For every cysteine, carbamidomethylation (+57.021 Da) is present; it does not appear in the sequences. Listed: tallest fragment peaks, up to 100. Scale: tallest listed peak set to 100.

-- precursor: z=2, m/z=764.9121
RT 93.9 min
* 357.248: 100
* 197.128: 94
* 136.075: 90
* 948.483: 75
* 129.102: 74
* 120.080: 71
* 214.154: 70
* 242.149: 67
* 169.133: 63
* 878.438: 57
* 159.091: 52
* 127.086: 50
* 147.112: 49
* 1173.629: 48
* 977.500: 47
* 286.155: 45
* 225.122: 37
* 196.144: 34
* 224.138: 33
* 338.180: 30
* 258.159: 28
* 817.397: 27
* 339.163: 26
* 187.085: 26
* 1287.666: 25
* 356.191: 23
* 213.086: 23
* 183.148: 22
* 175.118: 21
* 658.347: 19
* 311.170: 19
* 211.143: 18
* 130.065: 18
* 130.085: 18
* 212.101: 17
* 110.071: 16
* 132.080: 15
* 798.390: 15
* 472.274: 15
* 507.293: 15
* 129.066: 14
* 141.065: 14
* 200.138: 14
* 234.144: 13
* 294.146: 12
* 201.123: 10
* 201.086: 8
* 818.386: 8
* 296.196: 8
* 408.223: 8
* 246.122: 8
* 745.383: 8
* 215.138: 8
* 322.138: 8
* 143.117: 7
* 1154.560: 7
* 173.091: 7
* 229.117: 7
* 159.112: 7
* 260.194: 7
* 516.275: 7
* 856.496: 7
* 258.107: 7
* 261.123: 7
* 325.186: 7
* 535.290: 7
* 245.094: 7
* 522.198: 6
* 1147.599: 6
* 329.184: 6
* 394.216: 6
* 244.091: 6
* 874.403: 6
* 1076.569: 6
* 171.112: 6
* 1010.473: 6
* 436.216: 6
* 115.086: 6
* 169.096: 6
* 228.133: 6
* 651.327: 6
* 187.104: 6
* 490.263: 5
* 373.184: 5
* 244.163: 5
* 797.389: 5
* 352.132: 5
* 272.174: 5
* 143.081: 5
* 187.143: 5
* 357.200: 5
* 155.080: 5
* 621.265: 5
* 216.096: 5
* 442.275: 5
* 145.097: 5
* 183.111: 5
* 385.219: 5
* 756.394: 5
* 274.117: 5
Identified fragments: y1+ +K 147.112; y2+ +L 260.194; y3+ +P 357.248; y4+ +D 472.274; y5+ +W 658.347; y7+ +GY 878.438; y8+ +V 977.500; y9+ +V 1076.569; y10+ +P 1173.629; y11+ +N 1287.666; b2+ +QL 242.149; b3+ +N 356.191; y1-H2O+ 129.102; y1-NH3+ 130.085; b2-H2O+ 224.138; b2-NH3+ 225.122; b3-H2O+ 338.180; b3-NH3+ 339.163; b4-NH3+ 436.216; b5-NH3+ 535.290; b10-H2O+ 1154.560; a2+ 214.154; p-NH3++ 756.394; int PV-CO 169.133; int PL-CO 183.148; int PV 197.128; int LN-CO 200.138; int PL 211.143; int NP 212.101; int DP 213.086; int LN 228.133; int PVV 296.196; int NPV 311.170; int LNP 325.186; int PVVGY 516.275; int GYWD 522.198; imm Y 136.075; imm W 159.091
Best match: QLNPVVGYWDPLK, very high, 99%
PTMs: none; Calculated monoisotopic mass: 1527.8086 Da; Mass error: +0.7 ppm; Cleavages seen: 10 of 12; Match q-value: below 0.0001; Species: Phaeocystis antarctica; Stretches of unproven order: Q1-L2, G7-Y8

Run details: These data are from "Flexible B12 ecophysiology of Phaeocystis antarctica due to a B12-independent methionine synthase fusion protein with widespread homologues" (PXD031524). Taxonomy: Phaeocystis antarctica. Proteins were subjected to digestion with trypsin. MS used: Q Exactive.